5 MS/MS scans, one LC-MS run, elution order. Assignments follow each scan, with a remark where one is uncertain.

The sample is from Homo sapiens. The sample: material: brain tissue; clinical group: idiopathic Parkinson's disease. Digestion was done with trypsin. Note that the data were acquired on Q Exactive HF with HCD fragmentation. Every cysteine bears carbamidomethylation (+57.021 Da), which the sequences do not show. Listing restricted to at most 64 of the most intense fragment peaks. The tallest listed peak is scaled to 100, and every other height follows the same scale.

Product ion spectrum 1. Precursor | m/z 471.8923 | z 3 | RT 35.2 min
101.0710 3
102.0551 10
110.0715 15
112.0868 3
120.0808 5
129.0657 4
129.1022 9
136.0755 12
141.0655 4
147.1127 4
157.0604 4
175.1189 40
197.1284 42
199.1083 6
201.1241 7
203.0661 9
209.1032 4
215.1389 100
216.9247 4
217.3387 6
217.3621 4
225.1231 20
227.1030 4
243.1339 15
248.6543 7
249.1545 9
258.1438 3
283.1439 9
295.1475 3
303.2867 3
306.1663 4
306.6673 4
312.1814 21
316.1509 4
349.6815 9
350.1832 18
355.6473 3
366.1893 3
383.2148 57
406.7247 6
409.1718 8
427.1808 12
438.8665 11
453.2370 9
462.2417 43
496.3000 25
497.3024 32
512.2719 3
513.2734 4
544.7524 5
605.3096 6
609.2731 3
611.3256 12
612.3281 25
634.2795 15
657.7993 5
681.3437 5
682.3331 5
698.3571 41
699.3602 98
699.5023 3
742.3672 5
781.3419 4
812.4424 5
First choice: VPENTMHAMQQK
Assignment confidence: highly likely, 90%
Modifications: none
Precursor error: +0.7 ppm
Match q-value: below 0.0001
Protein match: Alpha-actinin-1 (ACTN1, P12814)
Observed mass: 1412.655 Da
Peak assignments: y1 = 147.11, y5 = 605.31, y6 = 742.37, y9++ = 544.75, y10++ = 609.27, y11++ = 657.80, y11+++ = 438.87, b2 = 197.13, b11++ = 634.28, y1-H2O = 129.10, y2-NH3 = 258.14, imm. Q = 101.07, imm. E = 102.06, imm. H = 110.07
Likely also present: ELSDIAHR/2 at m/z 470.75, with y1 = 175.12, b2 = 243.13, y3 = 383.21, y4 = 496.30, y5 = 611.33, y6 = 698.36

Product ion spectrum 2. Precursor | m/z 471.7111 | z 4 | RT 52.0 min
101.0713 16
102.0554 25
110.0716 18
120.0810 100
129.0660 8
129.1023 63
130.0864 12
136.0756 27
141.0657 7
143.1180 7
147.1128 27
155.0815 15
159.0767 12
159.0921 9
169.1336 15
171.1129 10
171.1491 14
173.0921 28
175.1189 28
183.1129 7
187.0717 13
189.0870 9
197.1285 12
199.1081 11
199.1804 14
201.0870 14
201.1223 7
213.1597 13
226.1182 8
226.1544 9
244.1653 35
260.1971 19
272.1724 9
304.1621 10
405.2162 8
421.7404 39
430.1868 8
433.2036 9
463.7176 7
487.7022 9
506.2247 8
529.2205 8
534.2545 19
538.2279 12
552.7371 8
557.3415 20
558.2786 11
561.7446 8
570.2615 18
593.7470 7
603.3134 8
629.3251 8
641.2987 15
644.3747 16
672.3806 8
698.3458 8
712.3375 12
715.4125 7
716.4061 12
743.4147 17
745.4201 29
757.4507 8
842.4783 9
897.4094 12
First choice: KFEEFQTDM(ox)AAHEER
Assignment confidence: almost certain, 99%
Modifications: oxidation on M9
Precursor error: -0.2 ppm
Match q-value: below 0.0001
Protein match: Spectrin alpha chain, non-erythrocytic 1 (SPTAN1, Q13813)
Observed mass: 1882.815 Da
Peak assignments: y1 = 175.12, y2 = 304.16, y3 = 433.20, y4 = 570.26, y5 = 641.30, y6 = 712.34, y7++ = 430.19, y8++ = 487.70, y9++ = 538.23, b3 = 405.22, b4 = 534.25, y9-CH4SO++ = 506.22, y9-H2O++ = 529.22, y10-NH3++ = 593.75, imm. Q = 101.07, imm. E = 102.06, imm. H = 110.07, imm. F = 120.08

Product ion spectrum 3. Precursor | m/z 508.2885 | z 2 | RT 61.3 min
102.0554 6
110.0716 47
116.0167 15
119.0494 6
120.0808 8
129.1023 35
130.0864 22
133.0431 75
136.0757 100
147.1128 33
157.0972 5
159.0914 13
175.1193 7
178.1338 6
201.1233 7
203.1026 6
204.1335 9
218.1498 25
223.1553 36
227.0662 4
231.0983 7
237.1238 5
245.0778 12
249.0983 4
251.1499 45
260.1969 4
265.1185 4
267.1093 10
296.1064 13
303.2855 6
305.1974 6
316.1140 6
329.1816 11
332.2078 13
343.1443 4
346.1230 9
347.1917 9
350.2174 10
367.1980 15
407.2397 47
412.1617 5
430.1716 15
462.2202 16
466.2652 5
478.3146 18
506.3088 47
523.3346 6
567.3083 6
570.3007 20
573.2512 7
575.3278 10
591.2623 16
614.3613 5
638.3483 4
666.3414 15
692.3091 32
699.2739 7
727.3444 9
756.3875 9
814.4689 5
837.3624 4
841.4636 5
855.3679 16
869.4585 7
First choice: RVAQDWLK
Assignment confidence: less likely, 25%
Observed mass: 1014.562 Da
Peak assignments: y1 = 147.11, y2 = 260.20, b5 = 570.30, b6 = 756.39, b7 = 869.46, y1-H2O = 129.10, y1-NH3 = 130.09, y7-H2O = 841.46, imm. W = 159.09
Likely also present: HLVGVCYTEDEAK/3 at m/z 507.57, with y2 = 218.15, b2 = 251.15, y3 = 347.19, b3 = 350.22, b4 = 407.24, y4 = 462.22, b5 = 506.31, y5 = 591.26, b6 = 666.34, y6 = 692.31, y7 = 855.37

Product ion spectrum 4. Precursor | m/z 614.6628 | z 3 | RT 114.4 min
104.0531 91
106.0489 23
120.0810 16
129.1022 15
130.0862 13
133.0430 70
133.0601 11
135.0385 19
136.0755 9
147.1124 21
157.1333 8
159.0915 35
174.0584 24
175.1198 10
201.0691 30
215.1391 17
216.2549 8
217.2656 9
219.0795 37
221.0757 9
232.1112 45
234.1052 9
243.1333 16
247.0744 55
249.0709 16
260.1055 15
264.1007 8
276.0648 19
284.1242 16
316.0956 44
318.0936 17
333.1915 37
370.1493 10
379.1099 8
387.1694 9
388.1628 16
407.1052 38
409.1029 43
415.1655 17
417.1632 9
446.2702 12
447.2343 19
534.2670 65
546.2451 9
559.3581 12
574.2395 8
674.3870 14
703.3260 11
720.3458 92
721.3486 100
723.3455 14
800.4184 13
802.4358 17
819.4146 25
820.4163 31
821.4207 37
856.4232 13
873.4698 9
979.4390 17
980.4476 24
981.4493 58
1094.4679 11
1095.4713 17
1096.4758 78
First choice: LEVERDNLAQDLATVR
Assignment confidence: highly likely, 90%
Modifications: none
Precursor error: +1.2 ppm
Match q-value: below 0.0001
Protein match: Glial fibrillary acidic protein (GFAP, P14136)
Observed mass: 1840.967 Da
Peak assignments: y1 = 175.12, y4 = 446.27, y5 = 559.36, y6 = 674.39, y7 = 802.44, y8 = 873.47, y14++ = 800.42, b2 = 243.13, b7 = 856.42, a2 = 215.14
Likely also present: MDCVWSNWK/2 at m/z 613.26, with y1 = 147.11, b2 = 247.07, y2 = 333.19, b3 = 407.11, y3 = 447.23, y4 = 534.27, y5 = 720.35, y6 = 819.41, y7 = 979.44, y8 = 1094.47

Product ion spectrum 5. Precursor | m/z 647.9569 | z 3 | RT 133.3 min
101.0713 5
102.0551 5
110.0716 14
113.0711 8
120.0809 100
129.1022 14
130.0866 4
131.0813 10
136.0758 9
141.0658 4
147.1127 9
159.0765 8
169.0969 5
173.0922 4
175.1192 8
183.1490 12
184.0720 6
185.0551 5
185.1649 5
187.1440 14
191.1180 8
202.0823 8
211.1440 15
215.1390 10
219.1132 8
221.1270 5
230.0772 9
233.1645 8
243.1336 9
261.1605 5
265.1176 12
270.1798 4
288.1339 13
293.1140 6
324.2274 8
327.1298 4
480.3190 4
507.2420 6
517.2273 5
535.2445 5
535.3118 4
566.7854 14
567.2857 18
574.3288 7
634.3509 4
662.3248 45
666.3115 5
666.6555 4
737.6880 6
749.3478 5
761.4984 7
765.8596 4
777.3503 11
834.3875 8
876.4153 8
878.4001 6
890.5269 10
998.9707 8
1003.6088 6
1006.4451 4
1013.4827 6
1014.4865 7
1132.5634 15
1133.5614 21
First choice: FLELACDSQEDVDSWK
Assignment confidence: highly likely, 90%
Modifications: only the fixed ones
Precursor error: +1.4 ppm
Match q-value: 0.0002
Protein match: Dynamin-3 (DNM3, Q9UQ16)
Observed mass: 1940.849 Da
Peak assignments: y1 = 147.11, y4 = 535.24, y6 = 749.35, y7 = 878.40, y8 = 1006.45, b2 = 261.16, b5 = 574.33, y1-H2O = 129.10, y1-NH3 = 130.09, a2 = 233.16, imm. Q = 101.07, imm. E = 102.06, imm. F = 120.08